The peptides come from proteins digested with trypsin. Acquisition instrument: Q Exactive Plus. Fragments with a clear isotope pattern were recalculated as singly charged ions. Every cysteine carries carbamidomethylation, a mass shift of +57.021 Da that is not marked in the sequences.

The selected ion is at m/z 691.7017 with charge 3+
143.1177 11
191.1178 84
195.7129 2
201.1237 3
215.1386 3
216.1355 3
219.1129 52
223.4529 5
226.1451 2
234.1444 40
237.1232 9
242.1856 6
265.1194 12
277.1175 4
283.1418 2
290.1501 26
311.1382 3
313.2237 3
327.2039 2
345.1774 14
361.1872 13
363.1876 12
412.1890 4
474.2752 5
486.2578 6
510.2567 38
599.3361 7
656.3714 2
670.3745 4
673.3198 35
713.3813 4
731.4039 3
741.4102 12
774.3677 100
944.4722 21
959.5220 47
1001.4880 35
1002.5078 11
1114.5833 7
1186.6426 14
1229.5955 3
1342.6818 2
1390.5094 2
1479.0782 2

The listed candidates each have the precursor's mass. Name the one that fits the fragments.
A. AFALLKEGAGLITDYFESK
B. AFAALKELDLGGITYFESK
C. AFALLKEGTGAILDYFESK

Best fit: B
Per candidate, the matched b and y ions number 6 for A, 17 for B and 6 for C.

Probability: 0.99
Fragment assignments: 191.12: a2, 215.14: int IT, 216.14: y2-H2O, 219.11: b2, 234.14: y2, 237.12: int TY-CO, 242.19: int LK, 265.12: int TY, 277.12: int FE, 283.14: int YF-CO, 290.15: b3, 311.14: int YF, 313.22: int ALK, 345.18: y3-H2O, 361.19: b4, 363.19: y3, 412.19: int TYF, 474.28: b5, 486.26: int KELD, 510.26: y4, 673.32: y5, 731.40: b7, 774.37: y6, 944.47: y8, 959.52: b9, 1001.49: y9, 1114.58: y10, 1186.64: b12, 1229.60: y11, 1342.68: y12